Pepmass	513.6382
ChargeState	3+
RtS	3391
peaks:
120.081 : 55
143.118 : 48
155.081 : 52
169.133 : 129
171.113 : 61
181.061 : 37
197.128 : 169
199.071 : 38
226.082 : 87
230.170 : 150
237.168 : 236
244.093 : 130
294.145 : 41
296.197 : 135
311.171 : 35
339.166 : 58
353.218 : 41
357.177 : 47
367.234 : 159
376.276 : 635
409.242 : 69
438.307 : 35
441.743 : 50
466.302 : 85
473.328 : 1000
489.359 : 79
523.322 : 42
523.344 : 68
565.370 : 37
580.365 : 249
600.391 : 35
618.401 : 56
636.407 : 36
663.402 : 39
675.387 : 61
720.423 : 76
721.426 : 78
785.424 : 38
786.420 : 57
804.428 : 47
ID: VGIPVVAVESDPK[TMT6plex]
Reliability: secure, 99%
Modifications: a TMT 6/10/11-plex tag on K13; Chemical formula: C67[13C]4H120N15[15N]O21; Calculated mass: 1537.8918 Da; Mass error: +0.6 ppm; Explained intensity: 70%; Backbone bonds with an ion: 9 of 12; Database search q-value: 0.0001; Protein match: Peroxisomal bifunctional enzyme (Ehhadh, Q9DBM2); Position in protein: 317-329; Species: Mus musculus; Observed mass: 1537.893 Da
Ion assignments: 473.328 is y2, 376.276 is y1, 237.168 is y2 2+, 197.128 is PV internal, 367.234 is b4, 230.170 is whole tag, 296.197 is PVV internal, 169.133 is PV-CO internal, 466.302 is b5, 720.423 is y12 2+, 675.387 is y4, 171.113 is GI internal, 786.420 is y5-H2O, 618.401 is b7-H2O, 143.118 is GI-CO internal, 804.428 is y5, 565.370 is b6, 636.407 is b7, 438.307 is a5

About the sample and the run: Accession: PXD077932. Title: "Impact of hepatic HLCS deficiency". Organism: Mus musculus. Recorded for this sample: run type: fraction series; material: liver; genotype: Hlcs floxed; time: 24 h fasted; tmt mix: eGFP-injected control and iCre-injected Hlcs liver knockout; fraction: 18. Proteins were digested with trypsin. Setup: Orbitrap Fusion Lumos, HCD.